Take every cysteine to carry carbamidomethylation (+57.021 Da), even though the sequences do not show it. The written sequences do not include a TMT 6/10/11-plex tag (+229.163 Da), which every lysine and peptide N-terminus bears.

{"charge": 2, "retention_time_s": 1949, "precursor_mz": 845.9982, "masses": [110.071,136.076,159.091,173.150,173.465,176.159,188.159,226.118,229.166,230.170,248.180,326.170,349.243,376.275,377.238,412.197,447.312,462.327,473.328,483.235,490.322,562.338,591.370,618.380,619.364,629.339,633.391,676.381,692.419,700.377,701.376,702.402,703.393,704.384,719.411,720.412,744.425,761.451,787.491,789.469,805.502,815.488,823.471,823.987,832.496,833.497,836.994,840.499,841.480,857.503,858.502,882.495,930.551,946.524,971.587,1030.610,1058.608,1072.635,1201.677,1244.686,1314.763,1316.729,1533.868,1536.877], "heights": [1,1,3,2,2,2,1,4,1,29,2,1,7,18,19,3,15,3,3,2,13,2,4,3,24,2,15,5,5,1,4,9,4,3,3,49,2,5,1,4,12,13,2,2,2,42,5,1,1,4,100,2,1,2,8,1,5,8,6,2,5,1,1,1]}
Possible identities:
- FLETIPQWAK | 99%
Modified residues: only the fixed ones
Theoretical neutral mass: 1689.9860 Da
Share of listed intensity explained: 87%
Protein: UDP-N-acetylglucosamine diphosphorylase (CTHT_0058610, G0SCW5)
Position in protein: 347-356
Species: Chaetomium thermophilum
Measured neutral mass: 1689.982 Da
Assignments: 159.091 = imm. W, 226.118 = internal-PQ, 230.170 = cleaved tag, 349.243 = a1, 376.275 = y1, 377.238 = b1, 412.197 = internal-PQW, 447.312 = y2, 462.327 = a2, 483.235 = internal-PQWA, 490.322 = b2, 591.370 = a3, 619.364 = b3, 633.391 = y3, 692.419 = a4, 702.402 = b4-H2O, 720.412 = b4, 744.425 = y4-NH3, 761.451 = y4, 805.502 = a5, 815.488 = b5-H2O, 833.497 = b5, 836.994 = prec-H2O 2+, 841.480 = y5-NH3, 858.502 = y5, 930.551 = b6, 971.587 = y6, 1030.610 = a7, 1058.608 = b7, 1072.635 = y7, 1201.677 = y8, 1244.686 = b8, 1314.763 = y9

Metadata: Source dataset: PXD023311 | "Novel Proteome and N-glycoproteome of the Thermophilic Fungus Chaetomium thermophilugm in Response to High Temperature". The sample was prepared from Thermochaetoides thermophila. Sample conditions: strain: CGMCC 3.17990; material: mycelium; medium: CCM medium; time: 3 days growth; temperature: 30, 50 and 55 °C mixed in one TMT set; fraction: 2. The protease used was trypsin. The mass spectrometer used was Q Exactive Plus, with HCD as the fragmentation method.